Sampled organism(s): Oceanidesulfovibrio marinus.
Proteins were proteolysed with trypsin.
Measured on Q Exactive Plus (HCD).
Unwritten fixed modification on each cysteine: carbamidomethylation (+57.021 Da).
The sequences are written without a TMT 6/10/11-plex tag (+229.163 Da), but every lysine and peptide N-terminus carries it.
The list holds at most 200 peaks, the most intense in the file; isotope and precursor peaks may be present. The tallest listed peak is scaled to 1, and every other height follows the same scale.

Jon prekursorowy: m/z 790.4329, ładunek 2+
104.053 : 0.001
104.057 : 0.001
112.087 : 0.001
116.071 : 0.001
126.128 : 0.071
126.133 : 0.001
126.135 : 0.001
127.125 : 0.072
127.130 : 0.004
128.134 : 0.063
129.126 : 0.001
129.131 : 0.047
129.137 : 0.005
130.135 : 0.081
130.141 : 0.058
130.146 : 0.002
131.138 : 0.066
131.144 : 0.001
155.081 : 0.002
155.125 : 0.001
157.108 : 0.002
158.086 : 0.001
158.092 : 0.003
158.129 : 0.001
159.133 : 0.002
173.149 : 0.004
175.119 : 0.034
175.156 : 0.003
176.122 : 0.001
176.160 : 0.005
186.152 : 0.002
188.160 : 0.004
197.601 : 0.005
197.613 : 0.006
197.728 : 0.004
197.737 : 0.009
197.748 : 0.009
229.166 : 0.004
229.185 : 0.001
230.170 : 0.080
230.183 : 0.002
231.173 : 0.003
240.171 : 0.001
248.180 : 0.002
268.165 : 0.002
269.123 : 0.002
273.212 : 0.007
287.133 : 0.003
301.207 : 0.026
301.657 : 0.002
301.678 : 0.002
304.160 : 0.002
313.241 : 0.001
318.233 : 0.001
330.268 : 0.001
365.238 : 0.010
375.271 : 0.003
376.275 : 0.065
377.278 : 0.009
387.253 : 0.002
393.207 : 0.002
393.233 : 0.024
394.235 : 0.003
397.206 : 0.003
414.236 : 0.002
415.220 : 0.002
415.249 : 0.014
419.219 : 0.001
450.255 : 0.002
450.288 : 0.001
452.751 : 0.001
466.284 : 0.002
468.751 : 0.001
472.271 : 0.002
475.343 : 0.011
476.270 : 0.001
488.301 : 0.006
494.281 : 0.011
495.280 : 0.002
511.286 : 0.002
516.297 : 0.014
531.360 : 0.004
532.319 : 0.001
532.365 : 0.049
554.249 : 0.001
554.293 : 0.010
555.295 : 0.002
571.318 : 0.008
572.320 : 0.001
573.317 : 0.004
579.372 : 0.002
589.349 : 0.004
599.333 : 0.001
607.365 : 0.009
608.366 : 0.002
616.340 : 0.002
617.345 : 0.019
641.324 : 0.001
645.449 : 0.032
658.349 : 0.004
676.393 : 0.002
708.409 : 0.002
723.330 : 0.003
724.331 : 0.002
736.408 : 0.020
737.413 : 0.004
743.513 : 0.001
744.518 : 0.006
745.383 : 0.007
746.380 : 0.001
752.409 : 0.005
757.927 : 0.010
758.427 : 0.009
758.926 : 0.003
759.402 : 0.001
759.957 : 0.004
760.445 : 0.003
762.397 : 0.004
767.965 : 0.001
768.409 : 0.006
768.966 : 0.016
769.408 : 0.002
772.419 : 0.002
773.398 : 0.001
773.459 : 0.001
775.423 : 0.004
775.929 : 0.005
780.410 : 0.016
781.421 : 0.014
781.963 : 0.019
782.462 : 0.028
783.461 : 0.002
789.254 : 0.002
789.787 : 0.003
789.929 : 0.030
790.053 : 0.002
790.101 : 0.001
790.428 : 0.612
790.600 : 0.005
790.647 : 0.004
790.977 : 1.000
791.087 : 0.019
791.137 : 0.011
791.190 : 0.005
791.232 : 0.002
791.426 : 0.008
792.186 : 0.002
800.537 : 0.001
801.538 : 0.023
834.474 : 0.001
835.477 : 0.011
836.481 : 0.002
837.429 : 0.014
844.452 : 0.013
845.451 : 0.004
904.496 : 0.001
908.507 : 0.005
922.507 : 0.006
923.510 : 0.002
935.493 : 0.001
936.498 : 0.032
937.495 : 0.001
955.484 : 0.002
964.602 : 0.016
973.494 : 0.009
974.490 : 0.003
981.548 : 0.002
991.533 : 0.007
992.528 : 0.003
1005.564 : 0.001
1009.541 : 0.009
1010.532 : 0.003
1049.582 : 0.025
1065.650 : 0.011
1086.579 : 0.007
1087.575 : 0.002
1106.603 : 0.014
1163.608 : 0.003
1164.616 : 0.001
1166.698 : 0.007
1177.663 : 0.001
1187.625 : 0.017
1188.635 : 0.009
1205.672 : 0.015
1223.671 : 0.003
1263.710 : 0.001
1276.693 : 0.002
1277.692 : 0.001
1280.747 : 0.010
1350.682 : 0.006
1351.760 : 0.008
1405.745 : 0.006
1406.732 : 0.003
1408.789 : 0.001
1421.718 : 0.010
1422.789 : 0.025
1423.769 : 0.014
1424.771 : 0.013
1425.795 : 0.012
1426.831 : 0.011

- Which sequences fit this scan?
  YTLEVSSPGLER, 0.99

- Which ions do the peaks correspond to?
  112.087 → Imm-R-NH3
126.128 → reporter ion
126.133 → reporter ion
126.135 → reporter ion
127.125 → reporter ion
127.130 → reporter ion
128.134 → reporter ion
129.126 → reporter ion
129.131 → reporter ion
129.137 → reporter ion
130.135 → reporter ion
130.141 → reporter ion
130.146 → reporter ion
131.138 → reporter ion
131.144 → reporter ion
157.108 → y1-H2O
158.092 → y1-NH3
175.119 → y1
176.122 → y1 iso1
230.170 → cleaved tag
231.173 → cleaved tag iso1
268.165 → internal PGL
287.133 → y2-NH3
304.160 → y2
365.238 → a1
393.233 → b1
394.235 → b1 iso1
397.206 → internal PGLE
466.284 → a2
476.270 → b2-H2O
494.281 → b2
495.280 → b2 iso1
554.293 → y5-NH3
555.295 → y5-NH3 iso1
571.318 → y5
572.320 → y5 iso1
579.372 → a3
589.349 → b3-H2O
607.365 → b3
608.366 → b3 iso1
641.324 → y6-NH3
658.349 → y6
708.409 → a4
736.408 → b4
737.413 → b4 iso1
745.383 → y7
746.380 → y7 iso1
790.428 → parent++
835.477 → b5
836.481 → b5 iso1
844.452 → y8
845.451 → y8 iso1
904.496 → b6-H2O
922.507 → b6
923.510 → b6 iso1
955.484 → y9-H2O
973.494 → y9
974.490 → y9 iso1
981.548 → a7
991.533 → b7-H2O
992.528 → b7-H2O iso1
1009.541 → b7
1086.579 → y10
1087.575 → y10 iso1
1163.608 → b9
1164.616 → b9 iso1
1187.625 → y11
1188.635 → y11 iso1
1276.693 → b10
1277.692 → b10 iso1
1405.745 → b11
Likely also present: ANTTYGVIGVK/2 at m/z 790.97, with y1 376.275, b2 415.249, y2 475.343, b3 516.297, y3 532.365, b4 617.345, y4 645.449, y5 744.518, b5 780.410, y6 801.538, b6 837.429, b7 936.498, y7 964.602, b8 1049.582, y8 1065.650, b9 1106.603, y9 1166.698, b10 1205.672, y10 1280.747